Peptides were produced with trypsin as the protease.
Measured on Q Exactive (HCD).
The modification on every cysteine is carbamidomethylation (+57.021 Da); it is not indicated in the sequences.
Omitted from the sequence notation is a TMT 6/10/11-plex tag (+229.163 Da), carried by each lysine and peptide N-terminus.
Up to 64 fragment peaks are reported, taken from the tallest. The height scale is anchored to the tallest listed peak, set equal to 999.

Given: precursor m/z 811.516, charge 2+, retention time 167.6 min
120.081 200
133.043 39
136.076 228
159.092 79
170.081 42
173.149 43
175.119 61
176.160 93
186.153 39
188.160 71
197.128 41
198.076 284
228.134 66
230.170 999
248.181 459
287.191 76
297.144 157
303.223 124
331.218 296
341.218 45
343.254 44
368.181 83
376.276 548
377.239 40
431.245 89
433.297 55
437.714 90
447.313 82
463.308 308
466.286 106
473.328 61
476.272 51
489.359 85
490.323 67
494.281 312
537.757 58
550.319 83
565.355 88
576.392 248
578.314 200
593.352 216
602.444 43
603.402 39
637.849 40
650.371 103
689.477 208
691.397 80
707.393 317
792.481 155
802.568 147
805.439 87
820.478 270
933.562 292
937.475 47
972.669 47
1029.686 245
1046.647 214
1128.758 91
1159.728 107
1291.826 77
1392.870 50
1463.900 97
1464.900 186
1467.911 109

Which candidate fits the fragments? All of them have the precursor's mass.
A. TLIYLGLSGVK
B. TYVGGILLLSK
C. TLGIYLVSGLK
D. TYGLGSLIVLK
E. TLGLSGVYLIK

TYVGGILLLSK (B).

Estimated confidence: 99%
Peak identities: 136.076 is immonium Y | 228.134 is GGI internal | 230.170 is whole tag | 303.223 is a1 | 331.218 is b1 | 341.218 is GGIL internal | 376.276 is y1 | 463.308 is y2 | 466.286 is a2 | 476.272 is b2-H2O | 494.281 is b2 | 565.355 is a3 | 576.392 is y3 | 593.352 is b3 | 650.371 is b4 | 689.477 is y4 | 707.393 is b5 | 792.481 is a6 | 802.568 is y5 | 820.478 is b6 | 933.562 is b7 | 972.669 is y7 | 1029.686 is y8 | 1046.647 is b8 | 1128.758 is y9 | 1159.728 is b9 | 1291.826 is y10